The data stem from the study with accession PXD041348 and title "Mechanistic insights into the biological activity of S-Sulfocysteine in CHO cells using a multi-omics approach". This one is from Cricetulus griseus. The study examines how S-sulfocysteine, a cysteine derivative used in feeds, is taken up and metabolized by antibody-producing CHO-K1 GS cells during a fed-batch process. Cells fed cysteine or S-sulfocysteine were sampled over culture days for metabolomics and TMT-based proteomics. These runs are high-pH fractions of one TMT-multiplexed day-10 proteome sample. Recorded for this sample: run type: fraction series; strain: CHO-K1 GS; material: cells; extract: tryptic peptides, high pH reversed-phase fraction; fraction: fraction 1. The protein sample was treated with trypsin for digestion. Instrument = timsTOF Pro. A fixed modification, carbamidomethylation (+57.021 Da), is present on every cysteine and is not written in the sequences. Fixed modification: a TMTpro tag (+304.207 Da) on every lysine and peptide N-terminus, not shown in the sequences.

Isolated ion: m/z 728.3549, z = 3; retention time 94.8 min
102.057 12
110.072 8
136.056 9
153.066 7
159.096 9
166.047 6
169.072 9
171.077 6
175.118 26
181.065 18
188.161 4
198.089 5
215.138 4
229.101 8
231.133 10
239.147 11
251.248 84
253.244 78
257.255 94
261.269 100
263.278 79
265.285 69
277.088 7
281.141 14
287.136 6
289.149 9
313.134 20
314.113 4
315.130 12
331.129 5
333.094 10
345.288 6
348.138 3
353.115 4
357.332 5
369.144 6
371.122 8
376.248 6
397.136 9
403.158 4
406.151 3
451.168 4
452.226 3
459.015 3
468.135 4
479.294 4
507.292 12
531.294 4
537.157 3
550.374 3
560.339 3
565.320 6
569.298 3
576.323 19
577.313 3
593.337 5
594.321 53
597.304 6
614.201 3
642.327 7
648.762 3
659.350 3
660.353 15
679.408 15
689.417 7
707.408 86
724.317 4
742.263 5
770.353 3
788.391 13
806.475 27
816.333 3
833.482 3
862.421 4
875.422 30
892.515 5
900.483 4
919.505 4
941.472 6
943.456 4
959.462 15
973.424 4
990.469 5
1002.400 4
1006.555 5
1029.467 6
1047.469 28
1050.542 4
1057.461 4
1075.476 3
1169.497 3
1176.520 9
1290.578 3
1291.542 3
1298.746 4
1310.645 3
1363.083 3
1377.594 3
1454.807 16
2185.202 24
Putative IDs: {"AMSLVSNEGDSEQNEIR": "firm"}
Modified residues: only the fixed ones; Formula: C82[13C]7H148N24[15N]2O35S; Calculated mass: 2182.0497 Da; Error: -3.1 ppm; Explained intensity: 26%; Backbone bonds with an ion: 13 of 16; Residues whose order the peaks leave open: G9-D10, N14-I16
Peaks accounted for:
m/z 175.118: y1
m/z 376.248: b1
m/z 479.294: a2
m/z 507.292: b2
m/z 531.294: y4
m/z 576.323: b3-H2O
m/z 594.321: b3
m/z 642.327: y5-NH3
m/z 659.350: y5
m/z 707.408: b4
m/z 788.391: y6
m/z 806.475: b5
m/z 875.422: y7
m/z 973.424: y8-NH3
m/z 1029.467: y9-H2O
m/z 1047.469: y9
m/z 1176.520: y10
m/z 1290.578: y11
m/z 1377.594: y12